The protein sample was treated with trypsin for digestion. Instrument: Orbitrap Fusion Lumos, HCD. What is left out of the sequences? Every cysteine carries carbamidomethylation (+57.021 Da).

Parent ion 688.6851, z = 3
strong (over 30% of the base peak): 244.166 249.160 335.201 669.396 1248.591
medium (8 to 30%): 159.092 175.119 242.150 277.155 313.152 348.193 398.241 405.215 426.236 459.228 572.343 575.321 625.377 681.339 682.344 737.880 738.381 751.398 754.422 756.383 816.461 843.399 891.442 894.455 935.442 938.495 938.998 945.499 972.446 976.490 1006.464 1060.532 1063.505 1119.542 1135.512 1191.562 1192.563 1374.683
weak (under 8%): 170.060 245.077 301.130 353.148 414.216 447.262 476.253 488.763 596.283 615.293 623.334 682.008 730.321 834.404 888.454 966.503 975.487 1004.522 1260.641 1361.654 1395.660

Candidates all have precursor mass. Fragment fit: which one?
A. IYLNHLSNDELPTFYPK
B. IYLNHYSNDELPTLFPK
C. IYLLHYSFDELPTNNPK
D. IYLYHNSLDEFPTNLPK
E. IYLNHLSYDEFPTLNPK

Option: D; peptide: IYLYHNSLDEFPTNLPK. Tally of matched b and y ions: 4 for A, 5 for B, 3 for C, 17 for D and 14 for E.

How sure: 99%
Assigned peaks: 244.17 (y2); 245.08 (internal DE); 249.16 (a2); 277.16 (b2); 301.13 (internal YH); 313.15 (internal PTN); 335.20 (y6 2+); 414.22 (internal LYH); 426.24 (internal PTNL); 572.34 (y5); 669.40 (y6); 756.38 (y13 2+); 816.46 (y7); 891.44 (b7); 894.46 (y15 2+); 945.50 (y8); 1004.52 (b8); 1060.53 (y9); 1119.54 (b9); 1248.59 (b10); 1260.64 (y11); 1374.68 (y12); 1395.66 (b11)